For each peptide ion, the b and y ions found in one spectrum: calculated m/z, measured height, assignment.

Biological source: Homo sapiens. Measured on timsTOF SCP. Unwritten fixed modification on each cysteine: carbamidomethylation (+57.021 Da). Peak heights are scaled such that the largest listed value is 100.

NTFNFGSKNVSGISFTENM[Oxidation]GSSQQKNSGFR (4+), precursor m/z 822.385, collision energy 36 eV
216.098	33	b2
363.166	25	b3
379.209	57	y3
466.241	72	y4
477.209	53	b4
505.738	100	b9^2
526.268	12	y9^2
555.272	52	b10^2
580.284	99	y5
598.788	10	b11^2
624.278	59	b5
627.299	49	b12^2
671.812	32	y12^2
708.379	42	y6
728.833	66	y13^2
793.355	76	y14^2
836.437	37	y7
843.879	11	y15^2
896.426	11	b8
917.413	22	y16^2
960.929	51	y17^2
964.496	43	y8
1010.469	21	b9
1017.471	58	y18^2
1045.982	29	y19^2
1051.528	34	y9
1089.498	51	y20^2
1109.537	50	b10
1196.569	54	b11
1342.617	10	y12

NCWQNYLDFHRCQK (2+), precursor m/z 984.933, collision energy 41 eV
275.081	56	b2
435.202	59	y3
461.160	100	b3
589.219	29	b4
591.303	59	y4
703.262	24	b5
728.362	64	y5
875.430	21	y6
990.457	9	y7
1094.436	22	b8
1103.542	37	y8

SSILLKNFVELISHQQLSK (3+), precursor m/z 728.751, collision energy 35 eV
234.145	36	y2
288.155	80	b3
347.229	50	y3
370.706	34	y6^2
378.734	99	b7^2
401.239	75	b4
414.222	68	y7^2
470.764	67	y8^2
475.287	46	y4
501.803	90	b9^2
514.324	50	b5
527.306	68	y9^2
566.324	57	b10^2
591.828	50	y10^2
603.346	19	y5
622.866	53	b11^2
641.362	75	y11^2
642.418	7	b6
679.408	40	b12^2
740.405	53	y6
756.461	79	b7
771.917	65	y13^2
827.437	85	y7
835.965	85	y14^2
855.483	100	b15^2
892.507	66	y15^2
903.530	40	b8
919.512	54	b16^2
940.521	73	y8
949.049	37	y16^2
976.054	19	b17^2
1002.598	20	b9
1053.605	29	y9
1131.641	16	b10
1182.648	9	y10
1244.725	17	b11

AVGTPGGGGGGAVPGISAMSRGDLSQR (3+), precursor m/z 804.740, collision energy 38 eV
228.134	74	b3
329.182	58	b4
338.175	12	y6^2
503.294	78	y4
525.261	38	y9^2
597.299	82	b8
654.321	78	b9
675.342	54	y6
689.349	89	y13^2
711.342	47	b10
737.875	43	y14^2
822.928	74	y16^2
851.439	92	y17^2
908.460	83	y19^2
938.469	67	b13
965.482	74	y21^2
993.992	67	y22^2
1042.519	100	y23^2

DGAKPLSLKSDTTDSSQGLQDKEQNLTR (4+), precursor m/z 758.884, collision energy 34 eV
372.188	8	b4
389.251	64	y3
444.749	100	y7^2
499.287	65	b10^2
556.801	46	b11^2
631.352	30	y5
651.344	89	y11^2
758.878	21	b15^2
758.889	41	y13^2
760.395	51	y6
802.394	33	b16^2
859.919	89	y15^2
888.490	9	y7
910.536	9	b9
1003.517	58	y8

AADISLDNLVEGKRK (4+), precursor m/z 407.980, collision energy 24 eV
303.214	67	y2
458.225	67	b5
488.330	100	y4
529.801	72	y9^2
617.373	33	y5
716.441	89	y6

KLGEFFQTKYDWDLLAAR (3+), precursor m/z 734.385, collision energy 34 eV
242.186	19	b2
317.193	76	y3
428.250	100	b4
430.277	64	y4
476.250	96	b8^2
543.361	41	y5
575.319	53	b5
621.830	58	b10^2
625.830	77	y10^2
658.388	59	y6
679.343	65	b11^2
722.387	17	b6
772.383	64	b12^2
813.917	51	y13^2
844.468	62	y7
850.446	46	b7
980.484	80	y16^2
1037.026	17	y17^2
1122.558	39	y9
1250.653	29	y10

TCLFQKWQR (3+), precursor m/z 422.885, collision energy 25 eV
375.170	74	b3
446.743	71	y6^2
489.257	66	y3
522.238	69	b4
583.300	22	y8^2
617.352	100	y4
745.410	20	y5

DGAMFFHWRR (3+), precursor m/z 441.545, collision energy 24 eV
401.217	47	y5^2
474.751	100	y6^2
540.271	85	y7^2
575.790	54	y8^2
604.301	61	y9^2
801.427	56	y5

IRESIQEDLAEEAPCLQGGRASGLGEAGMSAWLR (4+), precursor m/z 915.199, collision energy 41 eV
288.203	56	y2
399.235	65	b3
428.730	55	b7^2
474.282	70	y3
486.243	83	b8^2
539.261	94	y10^2
542.785	51	b9^2
545.319	31	y4
578.304	33	b10^2
599.351	44	b5
632.352	41	y5
642.825	77	b11^2
703.348	94	y14^2
707.346	53	b12^2
727.410	40	b6
742.865	50	b13^2
763.392	90	y6
781.399	27	y15^2
809.910	32	y16^2
820.413	37	y7
838.420	36	y17^2
856.452	100	b7
871.407	78	b15^2
891.451	36	y8
971.479	21	b8
1077.515	34	y10
1084.563	43	b9
1087.533	71	y21^2
1123.052	8	y22^2
1155.600	18	b10